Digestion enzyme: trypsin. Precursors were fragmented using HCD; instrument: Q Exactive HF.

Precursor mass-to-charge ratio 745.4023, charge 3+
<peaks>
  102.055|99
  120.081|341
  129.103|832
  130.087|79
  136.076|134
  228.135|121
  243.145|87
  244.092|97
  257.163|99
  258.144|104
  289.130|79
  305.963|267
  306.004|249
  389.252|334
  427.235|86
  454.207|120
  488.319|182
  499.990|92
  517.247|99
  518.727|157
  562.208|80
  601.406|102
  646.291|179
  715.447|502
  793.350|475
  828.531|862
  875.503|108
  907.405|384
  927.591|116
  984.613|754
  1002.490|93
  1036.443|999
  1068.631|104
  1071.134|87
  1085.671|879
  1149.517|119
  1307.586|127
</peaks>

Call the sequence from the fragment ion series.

The neutral mass is 2233.185 Da for the 3+ precursor at m/z 745.4023.

y series | from C-terminus | start H2O + H+ (19.018):
y ion 389.252: +370.234 = an unresolved gap
y ion 488.319: +99.067 = V
y ion 601.406: +113.087 = L/I
y ion 715.447: +114.041 = N
y ion 828.531: +113.084 = L/I
y ion 927.591: +99.060 = V
y ion 984.613: +57.022 = G
y ion 1085.671: +101.058 = T
End of the y ladder to MH+: 1148.52 = an unresolved gap

b ions in order from the N-terminus, measured from a proton (1.007):
b2 289.130: +288.123 = a gap (could be C(+57.02) + K, in either order)
b4 517.247: +228.117 = a gap (could be D + L/I, or E + V, in either order)
b5 646.291: +129.044 = E
b6 793.350: +147.059 = F
b7 907.405: +114.055 = N
b8 1036.443: +129.038 = E
b9 1149.517: +113.074 = L/I
b11 1307.586: +158.069 = a gap (could be A + S, or G + T, in either order)

Combined: [288.123][228.117]EFNELTGVLNLV[370.234]. These steps give only the mass of each gap. Leu and Ile weigh the same, so both are written L.

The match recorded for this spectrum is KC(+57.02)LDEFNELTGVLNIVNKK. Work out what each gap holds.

KC(+57.02) accounts for the 288.123 gap (calc. 288.126).
LD accounts for the 228.117 gap (calc. 228.111).
NKK accounts for the 370.234 gap (calc. 370.233).
Total: 2233.178 Da calculated, 2233.185 Da from the precursor.

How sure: 99%
Fragment ions: 102.055: immonium E, 120.081: immonium F, 129.103: y1-H2O, 130.087: y1-NH3, 228.135: int LN, 243.145: int NK, 244.092: int NE, 258.144: int TGV, 289.130: b2, 389.252: y3, 454.207: b7++, 488.319: y4, 517.247: b4, 518.727: b8++, 601.406: y5, 646.291: b5, 715.447: y6, 793.350: b6, 828.531: y7, 907.405: b7, 927.591: y8, 984.613: y9, 1036.443: b8, 1068.631: y10-NH3, 1085.671: y10, 1149.517: b9, 1307.586: b11